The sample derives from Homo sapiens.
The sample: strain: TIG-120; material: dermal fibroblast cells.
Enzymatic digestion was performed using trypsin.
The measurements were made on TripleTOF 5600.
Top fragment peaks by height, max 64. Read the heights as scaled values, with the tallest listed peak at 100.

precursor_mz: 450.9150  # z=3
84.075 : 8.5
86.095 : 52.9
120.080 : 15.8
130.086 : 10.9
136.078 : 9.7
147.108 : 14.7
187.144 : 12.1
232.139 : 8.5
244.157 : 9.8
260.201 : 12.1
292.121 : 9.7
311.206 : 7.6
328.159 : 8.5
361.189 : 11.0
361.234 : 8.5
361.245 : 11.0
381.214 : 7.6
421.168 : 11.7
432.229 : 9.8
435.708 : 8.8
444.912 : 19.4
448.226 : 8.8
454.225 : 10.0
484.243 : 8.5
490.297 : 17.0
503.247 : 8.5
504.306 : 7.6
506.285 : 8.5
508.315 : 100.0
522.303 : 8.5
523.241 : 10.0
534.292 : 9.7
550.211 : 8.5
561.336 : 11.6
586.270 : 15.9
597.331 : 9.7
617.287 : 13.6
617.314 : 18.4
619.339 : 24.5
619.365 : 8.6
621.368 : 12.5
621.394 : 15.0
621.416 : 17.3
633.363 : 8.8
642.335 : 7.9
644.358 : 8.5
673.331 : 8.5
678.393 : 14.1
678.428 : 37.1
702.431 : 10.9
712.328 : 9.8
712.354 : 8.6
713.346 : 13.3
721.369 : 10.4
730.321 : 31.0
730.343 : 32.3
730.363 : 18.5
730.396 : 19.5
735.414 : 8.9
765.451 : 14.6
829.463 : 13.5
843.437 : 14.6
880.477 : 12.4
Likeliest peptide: NKVEDSGIFTIK
Estimated confidence: confident, 98%
Molecular formula: C60H99N15O20
Explained intensity: 45%
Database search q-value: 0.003
Protein match: Alpha-mannosidase 2 (MAN2A1, Q16706)
Precursor neutral mass: 1349.723 Da
Ions assigned: 260.201 y2 | 361.245 y3 | 508.315 y4 | 621.394 y5 | 311.206 y5++ | 678.428 y6 | 765.451 y7 | 880.477 y8 | 673.331 b6 | 730.343 b7 | 843.437 b8 | 130.086 y1-NH3 | 490.297 y4-H2O | 432.229 y8-NH3++ | 454.225 b4-NH3 | 328.159 b6-H2O++ | 712.328 b7-H2O | 444.912 p-H2O+++ | 86.095 immonium L/I | 120.080 immonium F